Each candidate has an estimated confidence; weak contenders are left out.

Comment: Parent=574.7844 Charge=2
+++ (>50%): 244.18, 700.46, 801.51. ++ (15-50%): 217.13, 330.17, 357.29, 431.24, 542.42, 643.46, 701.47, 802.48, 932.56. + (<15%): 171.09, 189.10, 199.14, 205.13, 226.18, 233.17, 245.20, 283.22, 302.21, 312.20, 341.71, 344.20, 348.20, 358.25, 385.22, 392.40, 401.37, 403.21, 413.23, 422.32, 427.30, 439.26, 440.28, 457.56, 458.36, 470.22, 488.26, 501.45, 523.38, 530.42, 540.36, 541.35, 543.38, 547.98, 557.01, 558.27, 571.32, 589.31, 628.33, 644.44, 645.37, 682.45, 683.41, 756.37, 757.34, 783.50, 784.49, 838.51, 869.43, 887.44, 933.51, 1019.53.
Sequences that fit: {"ESMTGTGQLPK": "confident, 99%"}
Modifications: none | Molecular formula: C47H81N13O18S | Calculated monoisotopic mass: 1147.5543 Da | Precursor error: -0.1 ppm | Intensity explained: 72% | Bond coverage: 8 of 10 | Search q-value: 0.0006 | Observed mass: 1147.554 Da | Order not fixed by the main ion series: G7-Q8, P10-K11
Annotated peaks: 189.10 is a2+; 199.14 is b2-H2O+; 217.13 is b2+; 226.18 is y2-H2O+; 244.18 is y2+; 330.17 is b3-H2O+; 348.20 is b3+; 357.29 is y3+; 358.25 is y3+ 13C; 392.40 is y8-H2O++; 401.37 is y8++; 431.24 is b4-H2O+; 488.26 is b5-H2O+; 542.42 is y5+; 543.38 is y5+ 13C; 589.31 is b6-H2O+; 643.46 is y6+; 644.44 is y6+ 13C; 682.45 is y7-H2O+; 700.46 is y7+; 701.47 is y7+ 13C; 783.50 is y8-H2O+; 801.51 is y8+; 802.48 is y8+ 13C; 887.44 is b9-H2O+; 932.56 is y9+; 933.51 is y9+ 13C; 1019.53 is y10+

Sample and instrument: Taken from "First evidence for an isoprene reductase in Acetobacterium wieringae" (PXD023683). Sample conditions: organism: enrichment culture (Acetobacterium wieringae and Comamonas sp.); material: cells; medium: H2/bicarbonate minimal medium; treatment: isoprene; time: 10 days. Digestion: trypsin. Recorded with HCD fragmentation (instrument: Orbitrap Fusion Lumos). MS2 resolution: low (0.5 m/z tolerance).